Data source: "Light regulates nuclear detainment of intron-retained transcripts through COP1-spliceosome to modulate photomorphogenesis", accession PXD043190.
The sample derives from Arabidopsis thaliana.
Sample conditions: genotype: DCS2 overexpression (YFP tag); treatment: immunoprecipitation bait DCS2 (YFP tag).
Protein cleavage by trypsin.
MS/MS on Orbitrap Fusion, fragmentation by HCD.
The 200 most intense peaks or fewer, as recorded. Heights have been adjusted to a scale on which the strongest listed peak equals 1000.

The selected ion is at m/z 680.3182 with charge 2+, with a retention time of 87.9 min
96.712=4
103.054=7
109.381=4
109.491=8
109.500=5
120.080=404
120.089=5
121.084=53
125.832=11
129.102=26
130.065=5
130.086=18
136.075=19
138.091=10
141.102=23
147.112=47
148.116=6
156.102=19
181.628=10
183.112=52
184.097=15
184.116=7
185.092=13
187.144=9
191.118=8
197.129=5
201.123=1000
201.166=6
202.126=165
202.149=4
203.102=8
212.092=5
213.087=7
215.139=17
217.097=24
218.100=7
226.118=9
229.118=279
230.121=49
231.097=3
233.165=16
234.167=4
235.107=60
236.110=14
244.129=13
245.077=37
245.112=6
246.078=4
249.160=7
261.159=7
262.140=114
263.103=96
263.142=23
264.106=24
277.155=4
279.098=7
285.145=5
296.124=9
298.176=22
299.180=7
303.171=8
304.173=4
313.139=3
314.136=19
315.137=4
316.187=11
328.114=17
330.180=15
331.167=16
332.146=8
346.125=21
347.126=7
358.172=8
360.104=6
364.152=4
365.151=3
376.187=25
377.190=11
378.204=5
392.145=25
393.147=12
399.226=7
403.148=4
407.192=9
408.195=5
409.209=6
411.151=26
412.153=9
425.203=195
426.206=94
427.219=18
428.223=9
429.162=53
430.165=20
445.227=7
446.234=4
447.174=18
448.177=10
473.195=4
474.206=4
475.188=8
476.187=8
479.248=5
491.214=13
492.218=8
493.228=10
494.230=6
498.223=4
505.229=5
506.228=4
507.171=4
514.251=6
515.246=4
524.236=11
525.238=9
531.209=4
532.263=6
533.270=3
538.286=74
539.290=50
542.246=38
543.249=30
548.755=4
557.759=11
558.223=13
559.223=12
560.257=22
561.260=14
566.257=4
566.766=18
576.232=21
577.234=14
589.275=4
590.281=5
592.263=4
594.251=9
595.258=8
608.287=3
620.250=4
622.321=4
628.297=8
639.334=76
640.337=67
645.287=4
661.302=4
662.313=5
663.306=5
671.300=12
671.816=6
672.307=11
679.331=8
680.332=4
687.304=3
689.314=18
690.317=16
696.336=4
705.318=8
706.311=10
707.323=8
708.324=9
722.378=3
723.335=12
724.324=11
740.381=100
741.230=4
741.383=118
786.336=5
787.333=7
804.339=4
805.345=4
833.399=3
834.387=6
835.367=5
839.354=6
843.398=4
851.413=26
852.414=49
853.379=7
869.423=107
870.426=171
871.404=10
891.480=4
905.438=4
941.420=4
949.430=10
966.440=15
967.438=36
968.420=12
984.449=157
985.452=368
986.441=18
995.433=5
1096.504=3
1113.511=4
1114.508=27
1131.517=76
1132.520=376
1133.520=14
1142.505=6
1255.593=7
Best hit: DLFDETTLYDK
ID confidence: 0.99
Runners-up: nothing close
Modified residues: none
Theoretical neutral mass: 1358.6242 Da
Precursor error: -1.7 ppm
Explained intensity: 62%
Backbone bonds with an ion: 9 of 10
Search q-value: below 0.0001
Order not shown by the fragments: D1-L2
Fragment assignments: [(120.080, "Imm-F"), (121.084, "Imm-F M+1"), (129.102, "y1-H2O"), (130.086, "y1-NH3"), (136.075, "Imm-Y"), (147.112, "y1"), (148.116, "y1 M+1"), (185.092, "internal TT-H2O"), (187.144, "internal TL-CO"), (197.129, "internal TL-H2O"), (201.123, "a2"), (202.126, "a2 M+1"), (203.102, "internal TT"), (213.087, "internal ET-H2O"), (215.139, "internal TL"), (229.118, "b2"), (230.121, "b2 M+1"), (231.097, "internal ET"), (233.165, "internal LF-CO"), (234.167, "internal LF-CO M+1"), (235.107, "internal FD-CO"), (236.110, "internal FD-CO M+1"), (244.129, "y2-H2O"), (245.077, "internal DE"), (245.112, "y2-NH3"), (246.078, "internal DE M+1"), (249.160, "internal LY-CO"), (261.159, "internal LF"), (262.140, "y2"), (263.103, "internal FD"), (263.142, "y2 M+1"), (264.106, "internal FD M+1"), (277.155, "internal LY"), (279.098, "internal YD"), (298.176, "internal TTL-H2O"), (299.180, "internal TTL-H2O M+1"), (314.136, "internal ETT-H2O"), (315.137, "internal ETT-H2O M+1"), (316.187, "internal TTL"), (328.114, "internal DET-H2O"), (332.146, "internal ETT"), (346.125, "internal DET"), (347.126, "internal DET M+1"), (358.172, "b3-H2O"), (376.187, "b3"), (377.190, "b3 M+1"), (378.204, "internal TLY"), (392.145, "internal FDE"), (393.147, "internal FDE M+1"), (407.192, "y3-H2O"), (425.203, "y3"), (426.206, "y3 M+1"), (445.227, "internal ETTL"), (446.234, "internal ETTL M+1"), (447.174, "internal DETT"), (448.177, "internal DETT M+1"), (479.248, "internal TTLY"), (491.214, "b4"), (492.218, "b4 M+1"), (493.228, "internal TLYD"), (494.230, "internal TLYD M+1"), (505.229, "internal LFDE"), (538.286, "y4"), (539.290, "y4 M+1"), (592.263, "a5"), (620.250, "b5"), (639.334, "y5"), (722.378, "y6-H2O"), (740.381, "y6"), (804.339, "b7-H2O"), (851.413, "y7-H2O"), (869.423, "y7"), (966.440, "y8-H2O"), (984.449, "y8"), (1113.511, "y9-H2O"), (1131.517, "y9")]